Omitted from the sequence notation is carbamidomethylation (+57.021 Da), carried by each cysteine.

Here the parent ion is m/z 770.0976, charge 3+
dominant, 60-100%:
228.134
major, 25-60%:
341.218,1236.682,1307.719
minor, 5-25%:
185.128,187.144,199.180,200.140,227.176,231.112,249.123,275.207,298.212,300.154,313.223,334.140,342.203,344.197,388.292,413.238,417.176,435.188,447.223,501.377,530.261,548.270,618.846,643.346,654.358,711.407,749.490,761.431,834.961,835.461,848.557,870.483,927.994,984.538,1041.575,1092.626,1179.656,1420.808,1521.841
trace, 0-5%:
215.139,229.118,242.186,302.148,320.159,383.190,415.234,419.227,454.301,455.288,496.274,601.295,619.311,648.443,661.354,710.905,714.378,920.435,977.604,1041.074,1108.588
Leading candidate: (carb)-AILLDAFTIAGSDEVTFILKK
Estimated probability: 0.85
Close rivals: another sequence or form (0.15)
PTMs: carbamylation on the N-terminus | Molecular formula: C107H174N24O32 | Intensity explained: 85% | Bonds covered: 18 of 20 | Species: Nematostella vectensis
Fragment assignments: 228.134 = b2, 1307.719 = y12, 341.218 = b3, 1236.682 = y11, 927.994 = y17²⁺, 200.140 = a2, 1420.808 = y13, 984.538 = y18²⁺, 199.180 = internal-IL-CO, 1179.656 = y10, 185.128 = internal-IA, 435.188 = internal-DAFT, 749.490 = y6, 1041.575 = y19²⁺ 13C, 1521.841 = y14, 275.207 = y2, 334.140 = internal-DAF, 388.292 = y3, 227.176 = internal-IL, 300.154 = internal-LDA, 835.461 = y15²⁺ 13C, 342.203 = internal-LLD, 654.358 = y12²⁺, 501.377 = y4, 1092.626 = y9, 413.238 = internal-LLDA, 187.144 = internal-TI-CO, 870.483 = y16²⁺, 313.223 = a3, 618.846 = y11²⁺, 834.961 = y15²⁺, 848.557 = y7, 761.431 = y14²⁺, 249.123 = internal-FT, 711.407 = y13²⁺ 13C, 447.223 = internal-LDAF, 231.112 = internal-FT-H2O, 648.443 = y5, 454.301 = b4, 1041.074 = y19²⁺, 977.604 = y8, 710.905 = y13²⁺, 229.118 = internal-LD, 302.148 = internal-AFT-H2O, 320.159 = internal-AFT, 215.139 = internal-TI, 242.186 = internal-LK, 455.288 = internal-ILLD

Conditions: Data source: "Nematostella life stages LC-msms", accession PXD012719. Taxonomy: Nematostella vectensis. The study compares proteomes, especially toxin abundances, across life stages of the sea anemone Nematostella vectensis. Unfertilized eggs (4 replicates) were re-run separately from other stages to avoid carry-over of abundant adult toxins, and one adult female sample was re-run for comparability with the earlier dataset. Proteins were digested with trypsin. The mass spectrometer used was Q Exactive, with HCD as the fragmentation method.